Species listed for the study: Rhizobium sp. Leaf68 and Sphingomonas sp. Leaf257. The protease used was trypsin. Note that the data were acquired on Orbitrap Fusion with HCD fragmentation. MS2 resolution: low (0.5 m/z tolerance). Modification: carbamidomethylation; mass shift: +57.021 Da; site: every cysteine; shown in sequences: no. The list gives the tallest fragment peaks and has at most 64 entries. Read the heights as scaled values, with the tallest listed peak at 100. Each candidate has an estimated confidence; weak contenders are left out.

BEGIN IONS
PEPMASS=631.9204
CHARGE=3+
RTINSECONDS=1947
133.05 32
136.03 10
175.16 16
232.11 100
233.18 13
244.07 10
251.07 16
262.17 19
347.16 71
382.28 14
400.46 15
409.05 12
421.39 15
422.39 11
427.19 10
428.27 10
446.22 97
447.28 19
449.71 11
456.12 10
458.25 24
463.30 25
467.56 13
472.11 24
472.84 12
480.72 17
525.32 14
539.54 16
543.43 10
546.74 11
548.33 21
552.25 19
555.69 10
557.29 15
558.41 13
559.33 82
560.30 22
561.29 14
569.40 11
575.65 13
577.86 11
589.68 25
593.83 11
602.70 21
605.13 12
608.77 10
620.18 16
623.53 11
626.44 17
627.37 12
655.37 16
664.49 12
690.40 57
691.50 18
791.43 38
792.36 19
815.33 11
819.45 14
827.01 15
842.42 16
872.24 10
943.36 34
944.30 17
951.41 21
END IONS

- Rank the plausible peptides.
  GCDHGQCGACTMLVDGR [secure]

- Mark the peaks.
  175.16: y1 | 232.11: y2 | 347.16: y3 | 446.22: y4 | 447.28: y4 iso1 | 463.30: b9-H2O++ | 472.11: b9++ | 552.25: b10++ | 559.33: y5 | 560.30: y5 iso1 | 593.83: b11-H2O++ | 602.70: b11++ | 620.18: y11++ | 690.40: y6 | 691.50: y6 iso1 | 791.43: y7 | 792.36: y7 iso1 | 815.33: b7 | 872.24: b8 | 943.36: b9 | 944.30: b9 iso1 | 951.41: y8